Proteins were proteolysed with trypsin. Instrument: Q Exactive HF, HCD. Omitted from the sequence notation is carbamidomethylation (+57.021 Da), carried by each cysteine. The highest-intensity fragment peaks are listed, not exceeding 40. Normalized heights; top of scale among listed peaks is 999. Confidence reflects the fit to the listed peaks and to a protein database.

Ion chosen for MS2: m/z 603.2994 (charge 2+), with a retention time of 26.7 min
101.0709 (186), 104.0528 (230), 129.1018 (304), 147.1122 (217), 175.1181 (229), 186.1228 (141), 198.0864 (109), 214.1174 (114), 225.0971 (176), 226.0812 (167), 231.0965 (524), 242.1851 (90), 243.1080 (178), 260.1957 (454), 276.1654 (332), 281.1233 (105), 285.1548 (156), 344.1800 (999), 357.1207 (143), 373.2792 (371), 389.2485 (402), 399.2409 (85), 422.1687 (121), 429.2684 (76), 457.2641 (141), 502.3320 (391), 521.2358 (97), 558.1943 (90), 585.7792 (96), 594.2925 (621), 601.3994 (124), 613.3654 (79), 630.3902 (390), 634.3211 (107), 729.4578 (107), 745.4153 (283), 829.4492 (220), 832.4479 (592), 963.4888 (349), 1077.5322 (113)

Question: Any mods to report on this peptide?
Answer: None to report.

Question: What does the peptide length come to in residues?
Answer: Residue count: 10.

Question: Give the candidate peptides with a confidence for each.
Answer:
1. QNMSDQIITR (firm, 99%)

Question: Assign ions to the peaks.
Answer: y1 (175.12) | y2 (276.17) | y3 (389.25) | y4 (502.33) | y5 (630.39) | y6 (745.42) | y7 (832.45) | y8 (963.49) | y9 (1077.53) | b2 (243.11) | y5-NH3 (613.37) | b2-H2O (225.10) | b2-NH3 (226.08) | b3-NH3 (357.12) | b5-H2O (558.19) | a1 (101.07) | prec-H2O++ (594.29) | Imm-M (104.05)